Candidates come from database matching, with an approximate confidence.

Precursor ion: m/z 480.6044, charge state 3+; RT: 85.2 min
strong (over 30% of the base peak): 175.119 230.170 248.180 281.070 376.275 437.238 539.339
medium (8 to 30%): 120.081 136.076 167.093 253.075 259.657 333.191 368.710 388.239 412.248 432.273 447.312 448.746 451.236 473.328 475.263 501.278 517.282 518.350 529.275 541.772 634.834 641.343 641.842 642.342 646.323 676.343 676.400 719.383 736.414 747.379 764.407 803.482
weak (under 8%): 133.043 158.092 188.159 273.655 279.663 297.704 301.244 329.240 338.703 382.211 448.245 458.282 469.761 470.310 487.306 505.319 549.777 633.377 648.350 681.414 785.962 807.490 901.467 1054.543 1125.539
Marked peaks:
y1 376.28
y2 539.34
y3 676.40
y3(2+) 338.70
y6 1054.54
b2(2+) 273.66
b4 764.41
b5 901.47
b5(2+) 451.24
b2-NH3 529.28
b3-NH3 676.34
b4-NH3 747.38
a4 736.41
immonium F 120.08
immonium C(cam) 133.04
immonium Y 136.08
cleaved tag 230.17
Ranking:
1) [TMT6plex]-RC[Carbamidomethyl]FAHYK[TMT6plex] (confidence 95%)
PTMs: a TMT 6/10/11-plex tag on the N-terminus, carbamidomethylation on C2 and a TMT 6/10/11-plex tag on K7 | Monoisotopic mass: 1438.7909 Da | Share of listed intensity explained: 39% | Bonds covered: 5 of 6 | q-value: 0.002 | Source protein: DnaJ homolog subfamily C member 3 (DNAJC3, Q13217) | Neutral mass: 1438.791 Da | Order not shown by the fragments: F3-A4

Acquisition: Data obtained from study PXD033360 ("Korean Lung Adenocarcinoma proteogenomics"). organism=Homo sapiens. Recorded for this sample: material: lung tissue; clinical group: never-smoker lung adenocarcinoma without EGFR or ALK alteration; extract: tryptic peptides, high-pH reversed-phase fraction, global proteome; fraction: 15. The sample was digested using trypsin. Fragmentation was carried out by HCD, with Q Exactive as the instrument.